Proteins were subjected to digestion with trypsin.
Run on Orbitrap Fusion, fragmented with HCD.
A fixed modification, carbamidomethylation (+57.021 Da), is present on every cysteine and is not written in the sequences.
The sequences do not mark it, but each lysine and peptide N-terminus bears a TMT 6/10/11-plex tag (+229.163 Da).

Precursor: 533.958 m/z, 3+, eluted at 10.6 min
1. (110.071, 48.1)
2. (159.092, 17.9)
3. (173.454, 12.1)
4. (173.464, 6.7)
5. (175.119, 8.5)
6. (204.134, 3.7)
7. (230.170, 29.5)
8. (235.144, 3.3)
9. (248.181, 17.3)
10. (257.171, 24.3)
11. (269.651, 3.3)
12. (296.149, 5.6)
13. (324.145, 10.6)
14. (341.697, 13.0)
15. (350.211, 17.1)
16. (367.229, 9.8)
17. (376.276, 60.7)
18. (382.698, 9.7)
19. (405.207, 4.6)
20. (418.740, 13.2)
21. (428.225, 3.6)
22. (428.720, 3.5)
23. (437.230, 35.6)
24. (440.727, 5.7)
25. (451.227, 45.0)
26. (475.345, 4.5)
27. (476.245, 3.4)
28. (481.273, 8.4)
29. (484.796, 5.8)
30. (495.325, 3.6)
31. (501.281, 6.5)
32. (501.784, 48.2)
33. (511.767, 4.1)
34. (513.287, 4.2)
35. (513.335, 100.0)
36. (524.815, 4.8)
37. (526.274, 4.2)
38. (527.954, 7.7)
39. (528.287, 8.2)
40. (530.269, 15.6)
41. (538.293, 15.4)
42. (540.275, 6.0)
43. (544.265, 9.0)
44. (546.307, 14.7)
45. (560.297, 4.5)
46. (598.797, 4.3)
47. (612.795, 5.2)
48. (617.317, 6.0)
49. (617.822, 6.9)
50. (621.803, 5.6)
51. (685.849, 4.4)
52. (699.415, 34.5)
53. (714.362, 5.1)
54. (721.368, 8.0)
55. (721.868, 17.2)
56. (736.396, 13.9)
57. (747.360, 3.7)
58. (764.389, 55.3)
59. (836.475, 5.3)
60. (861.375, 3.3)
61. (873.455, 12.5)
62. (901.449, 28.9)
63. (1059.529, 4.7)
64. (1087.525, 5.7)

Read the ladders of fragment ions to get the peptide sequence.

Precursor neutral mass is 1598.852 Da (m/z 533.958, charge state 3+).

y series, C-terminal end first, starting from the mass of water plus a proton (19.018):
y1 376.276: +357.258 = K(+229.16)
y2 513.335: +137.059 = H
y3 699.415: +186.080 = W
y4 836.475: +137.060 = H
The whole peptide (MH+) lies 763.38 above the last y ion, matching residues not identified by this step

b ions, from the N-terminus, starting at a proton (1.007):
b1 367.229: +366.222 = H with the terminal +229.16
b2 481.273: +114.044 = N
b3 538.293: +57.020 = G
b5 764.389: +226.096 = a gap (could be E + P, in either order)
b6 901.449: +137.060 = H
b7 1087.525: +186.076 = W
MH+ minus water minus the last b ion: 494.32 = a gap (could be H + K(+229.16), in either order)

These singly charged ions give only part of the sequence: HNG[226.096 Da]HWHK.

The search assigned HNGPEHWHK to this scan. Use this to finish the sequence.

226.096 Da is PE, whose residues add up to 226.095.
Calculated mass 1598.847 Da; observed 1598.852 Da.

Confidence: near certain, 99%
Annotation: y2+ (513.335), y1+ (376.276), b5+ (764.389), imm(H) (110.071), b6++ (451.227), y3+ (699.415), tag ion (230.170), b6+ (901.449), y2++ (257.171), imm(W) (159.092), y3++ (350.211), b3+ (538.293), a5+ (736.396), y4++ (418.740), y3-NH3++ (341.697), a6+ (873.455), int HW (324.145), b1+ (367.229), b5++ (382.698), b7++ (544.265), b2+ (481.273), precursor-H2O+++ isotope (528.287), precursor-H2O+++ (527.954), y8++ isotope (617.822), y8++ (617.317), b7+ (1087.525), int HW-CO (296.149), y4+ (836.475), b8++ (612.795), a7+ (1059.529), y7++ (560.297), b5-NH3+ (747.360), y2-H2O+ (495.325), b3++ (269.651)